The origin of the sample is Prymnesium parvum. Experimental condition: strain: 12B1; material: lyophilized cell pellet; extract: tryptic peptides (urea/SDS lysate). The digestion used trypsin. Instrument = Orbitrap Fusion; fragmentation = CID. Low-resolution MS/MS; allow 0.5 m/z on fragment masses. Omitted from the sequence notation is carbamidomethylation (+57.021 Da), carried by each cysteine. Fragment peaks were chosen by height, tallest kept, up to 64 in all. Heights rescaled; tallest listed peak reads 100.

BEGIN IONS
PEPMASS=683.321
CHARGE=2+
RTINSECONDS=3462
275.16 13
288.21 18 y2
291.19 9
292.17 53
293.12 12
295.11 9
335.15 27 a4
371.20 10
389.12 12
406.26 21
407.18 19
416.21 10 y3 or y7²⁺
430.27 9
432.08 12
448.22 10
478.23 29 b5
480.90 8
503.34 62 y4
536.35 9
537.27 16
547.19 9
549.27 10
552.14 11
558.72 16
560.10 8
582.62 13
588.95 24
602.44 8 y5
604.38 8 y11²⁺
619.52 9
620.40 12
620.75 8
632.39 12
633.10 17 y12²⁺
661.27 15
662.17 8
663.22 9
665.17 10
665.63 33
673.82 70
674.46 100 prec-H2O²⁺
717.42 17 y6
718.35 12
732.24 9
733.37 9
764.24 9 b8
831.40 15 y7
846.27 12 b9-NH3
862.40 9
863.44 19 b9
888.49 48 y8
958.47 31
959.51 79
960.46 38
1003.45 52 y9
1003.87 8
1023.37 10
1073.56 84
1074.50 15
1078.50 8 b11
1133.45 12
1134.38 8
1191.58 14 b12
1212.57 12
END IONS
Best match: TGGFDGNDVSQIR
Probability: 99%
PTMs: none; Cleavages seen: 10 of 12; Neutral mass: 1364.627 Da; Order not fixed by the main ion series: G3-F4, S10-Q11